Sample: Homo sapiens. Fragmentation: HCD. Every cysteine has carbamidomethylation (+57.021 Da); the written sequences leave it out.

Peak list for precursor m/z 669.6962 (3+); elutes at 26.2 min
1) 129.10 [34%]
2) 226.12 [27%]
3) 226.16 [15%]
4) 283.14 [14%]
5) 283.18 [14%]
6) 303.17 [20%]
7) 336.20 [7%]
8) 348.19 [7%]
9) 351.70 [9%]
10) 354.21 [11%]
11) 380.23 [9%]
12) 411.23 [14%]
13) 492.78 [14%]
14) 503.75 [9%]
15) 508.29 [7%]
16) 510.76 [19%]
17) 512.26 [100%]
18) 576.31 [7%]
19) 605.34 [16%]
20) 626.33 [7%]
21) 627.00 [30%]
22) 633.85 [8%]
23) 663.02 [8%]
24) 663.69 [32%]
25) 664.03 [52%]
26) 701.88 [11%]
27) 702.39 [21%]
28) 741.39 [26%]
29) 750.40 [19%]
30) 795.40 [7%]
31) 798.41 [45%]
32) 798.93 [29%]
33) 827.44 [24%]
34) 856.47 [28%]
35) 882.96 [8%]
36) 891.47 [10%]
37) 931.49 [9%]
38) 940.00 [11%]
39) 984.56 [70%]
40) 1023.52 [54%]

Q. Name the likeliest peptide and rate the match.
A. KPQGPPPPGKPQGPPAQGGSK
ID confidence: 99%

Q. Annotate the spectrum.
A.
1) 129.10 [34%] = y1-H2O
2) 226.12 [27%] = int. PQ
3) 226.16 [15%] = b2
4) 283.14 [14%] = int. PQG
5) 283.18 [14%] = int. PGK
6) 303.17 [20%] = b6++
7) 336.20 [7%] = b3-H2O
8) 348.19 [7%] = y4
9) 351.70 [9%] = b7++
10) 354.21 [11%] = b3
11) 380.23 [9%] = int. PPGK
12) 411.23 [14%] = b4
13) 492.78 [14%] = b10++
14) 503.75 [9%] = y11-NH3++
15) 508.29 [7%] = b5
16) 510.76 [19%] = n/a
17) 512.26 [100%] = y11++
18) 576.31 [7%] = y12++
19) 605.34 [16%] = b6
20) 626.33 [7%] = y7-H2O
21) 627.00 [30%] = y20+++
22) 633.85 [8%] = b13++
23) 663.02 [8%] = n/a
24) 663.69 [32%] = p-H2O+++
25) 664.03 [52%] = p-NH3+++
26) 701.88 [11%] = y15++
27) 702.39 [21%] = n/a
28) 741.39 [26%] = y8
29) 750.40 [19%] = y16++
30) 795.40 [7%] = n/a
31) 798.41 [45%] = y9
32) 798.93 [29%] = y17++
33) 827.44 [24%] = y18++
34) 856.47 [28%] = b9
35) 882.96 [8%] = y19-NH3++
36) 891.47 [10%] = y19++
37) 931.49 [9%] = n/a
38) 940.00 [11%] = y20++
39) 984.56 [70%] = b10
40) 1023.52 [54%] = y11